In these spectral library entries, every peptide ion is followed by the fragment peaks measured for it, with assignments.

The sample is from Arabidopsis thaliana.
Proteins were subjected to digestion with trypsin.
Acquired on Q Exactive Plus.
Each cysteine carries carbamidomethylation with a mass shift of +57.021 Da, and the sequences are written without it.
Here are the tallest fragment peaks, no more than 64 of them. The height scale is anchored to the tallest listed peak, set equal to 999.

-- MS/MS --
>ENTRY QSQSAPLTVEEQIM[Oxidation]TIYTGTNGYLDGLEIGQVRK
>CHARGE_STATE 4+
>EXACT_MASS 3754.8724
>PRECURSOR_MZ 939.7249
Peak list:
101.071 332 = a1
120.080 269
129.102 165 = y1-H2O
136.075 437 = Imm-Y
183.149 169
215.139 150 = internal LT
216.097 253 = b2
229.118 150 = internal VE
231.077 153 = internal M[Oxidation]T-H2O
237.121 168 = internal YT-CO
241.081 167
249.090 232 = internal M[Oxidation]T
258.106 225 = internal EQ
265.118 174 = internal YT
294.181 215 = y5++
303.215 152 = y2
327.130 209 = b3-NH3
344.156 290 = b3
362.173 239 = internal IM[Oxidation]T
369.136 209 = internal EEQ-H2O
387.146 179 = internal EEQ
396.152 419
447.736 159
466.201 191
467.183 333
484.217 627 = b5-H2O
485.208 197 = b5-NH3
502.221 612 = b5
540.301 212 = internal PLTVE
587.364 409 = y5
669.339 148 = internal PLTVEE
700.440 260 = y6
712.358 194 = b7
795.405 225 = b8-H2O
797.408 337
813.404 188 = b8
829.494 221 = y7
860.440 325 = y16++
860.949 397 = y16++ isotope
878.446 145
894.461 247 = b9-H2O
910.972 440 = y17++
911.962 245
912.464 315 = b9
913.489 163
922.422 197
992.516 999 = y18++
993.496 601
999.585 539 = y9
1000.603 318
1041.502 148 = b10
1049.043 257 = y19++
1074.043 182
1099.565 325 = y20++
1100.079 500
1100.567 387
1114.631 298 = y10
1140.550 148
1141.577 244
1173.090 290 = y21++
1173.579 486
1227.711 206 = y11
1280.615 151 = b12-H2O
1298.627 186 = b12
Match confidence: 0.98

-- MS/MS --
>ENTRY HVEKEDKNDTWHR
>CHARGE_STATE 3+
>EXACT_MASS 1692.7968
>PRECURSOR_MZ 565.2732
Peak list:
102.055 33 = Imm-E
110.071 999 = Imm-H
110.078 17
112.086 14 = Imm-R-NH3
129.103 402
136.076 50
138.065 47
147.112 27
164.117 44
175.119 401 = y1
201.122 24
209.138 699 = a2
226.118 51
237.133 499 = b2
240.132 66
244.128 27 = internal DK
312.180 137 = y2
348.164 83 = b3-H2O
366.175 40 = b3
369.676 27 = b6++
387.184 27
424.716 14 = b7-H2O++
433.724 122 = b7++
478.739 64 = y7++
479.234 30
481.732 23 = b8-H2O++
482.234 37 = b8-NH3++
482.726 23
484.209 31
490.742 35 = b8++
494.267 28 = b4
498.253 125 = y3
502.211 35
536.250 35 = y8++
536.745 13
548.251 56 = b9++
559.275 41 = precursor-H2O+++
559.604 68 = precursor-NH3+++
559.929 36
599.306 291 = y4
601.287 37
605.307 44 = b5-H2O
623.315 23 = b5
630.315 48
664.826 83 = y10++
714.323 204 = y5
715.336 77
720.339 89 = b6-H2O
720.831 71 = y11-NH3++
726.334 25
729.348 176 = y11++
729.837 102
738.345 104 = b6
760.350 13 = b12++
769.865 35 = y12-H2O++
770.372 38 = y12-NH3++
778.878 128 = y12++
811.345 31 = y6-NH3
828.378 304 = y6
859.369 13
866.438 13 = b7
956.453 65 = y7
1071.505 38 = y8
1200.546 43 = y9
Match confidence: 0.99

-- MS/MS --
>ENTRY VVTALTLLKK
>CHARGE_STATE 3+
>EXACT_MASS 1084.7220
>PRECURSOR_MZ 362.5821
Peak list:
101.071 97
110.071 16
120.080 354
127.087 15
128.107 89
129.101 510 = y1-H2O
130.065 50
130.086 113 = y1-NH3
136.076 56
138.054 18
145.097 739 = internal TA-CO
147.112 187 = y1
149.023 15
155.081 22 = internal TA-H2O
157.133 87 = internal AL-CO
171.148 999 = a2
173.091 442 = internal TA
173.127 153 = internal VT-CO
175.119 56
181.096 15
183.113 84 = internal VT-H2O
185.129 59 = internal AL
187.143 80 = internal LT-CO
197.127 47 = internal LT-H2O
199.143 191 = b2
199.180 23
201.123 84 = internal VT
204.135 59
215.138 105 = internal LT
219.146 19
235.105 36
241.152 41
242.186 147 = internal LK
251.046 172
254.150 83
257.197 36 = y2-H2O
260.196 16
268.166 38 = internal TAL-H2O
275.209 240 = y2
286.176 77 = internal TAL
288.202 14
300.194 19 = b3
310.212 118 = internal LTL-H2O
317.216 19
328.223 82 = internal LTL
353.216 36 = b4-H2O
369.212 41
381.248 54
387.220 20
388.294 188 = y3
413.311 16
441.311 15 = internal LTLL
444.298 18 = y8++
444.796 41
456.316 18 = internal TLLK
482.294 21
500.305 18
501.379 136 = y4
579.307 15
602.422 336 = y5
697.494 34 = y6-H2O
715.503 367 = y6
786.545 167 = y7
887.593 70 = y8
Match confidence: 0.99

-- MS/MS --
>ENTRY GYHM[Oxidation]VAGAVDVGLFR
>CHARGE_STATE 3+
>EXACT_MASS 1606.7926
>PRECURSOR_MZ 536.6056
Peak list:
101.071 101 = internal AG-CO
102.055 125
110.071 190 = Imm-H
120.080 783 = Imm-F
129.065 77 = internal AG
129.103 372
130.065 97
130.086 127
136.076 298 = Imm-Y
143.118 142 = internal VA-CO
147.112 214
157.134 78
158.092 58 = y1-NH3
159.092 97
171.112 82 = internal VA
173.127 113
175.119 372 = y1
181.133 67
183.112 63
185.164 79
187.108 280 = internal VD-CO
197.127 63
199.180 56
201.122 103
205.098 79
215.100 160 = internal VD
221.127 80
233.164 81
249.124 59
272.125 58 = internal DVG
272.173 87
294.183 59
299.062 222
305.159 120 = y2-NH3
322.187 112 = y2
358.148 85 = b3
381.212 76
388.183 66
415.038 58
435.271 134 = y3
477.280 72
478.251 58
492.292 999 = y4
505.179 123 = b4
519.300 56
520.291 125
538.323 292
557.336 58
576.264 63
591.356 438 = y5
592.367 135
604.258 105 = b5
668.318 63
675.287 79 = b6
706.385 701 = y6
732.306 146 = b7
739.355 179 = b8-CH4SO
740.342 95
803.356 328 = b8
805.459 58 = y7
830.464 59
925.413 57
933.502 76 = y9
1017.446 96 = b10
Match confidence: 0.99

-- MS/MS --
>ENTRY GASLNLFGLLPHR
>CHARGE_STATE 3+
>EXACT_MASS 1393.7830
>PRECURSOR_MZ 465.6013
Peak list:
101.071 449 = a2
103.054 33
110.071 86 = Imm-H
120.080 870 = Imm-F
129.065 321 = b2
129.101 225
130.065 32
130.086 24
136.075 168
143.118 83
147.112 105
155.117 86
157.095 23
169.097 29
171.075 32
173.127 359 = internal SL-CO
175.119 339 = y1
183.111 83 = internal SL-H2O
183.149 37 = internal LP-CO
185.090 24
197.127 32
198.086 98 = b3-H2O
199.180 38
200.138 302 = internal LN-CO
201.122 153 = internal SL
204.958 22
205.097 22 = internal FG
205.117 85 = y3++
211.143 32 = internal LP
216.098 151 = b3
228.135 244 = internal LN
229.134 26
233.164 39 = internal LF-CO
235.119 50 = internal PH
237.128 23
242.150 118
252.142 29
261.158 40 = internal LF
268.165 25
283.176 45
298.141 28
312.174 38 = y2
315.161 180
318.182 75 = internal LFG
341.214 31 = internal LNL
361.181 26
375.198 95 = internal NLF
392.203 35 = y3-NH3
409.228 999 = y3
414.268 32
426.665 23
428.241 29
432.219 25 = internal NLFG
448.214 42
522.306 167 = y4
523.318 80
635.398 103 = y5
688.340 24
692.420 657 = y6
839.481 391 = y7
840.497 203
849.488 29
1066.595 33 = y9
1140.764 25
Match confidence: 0.99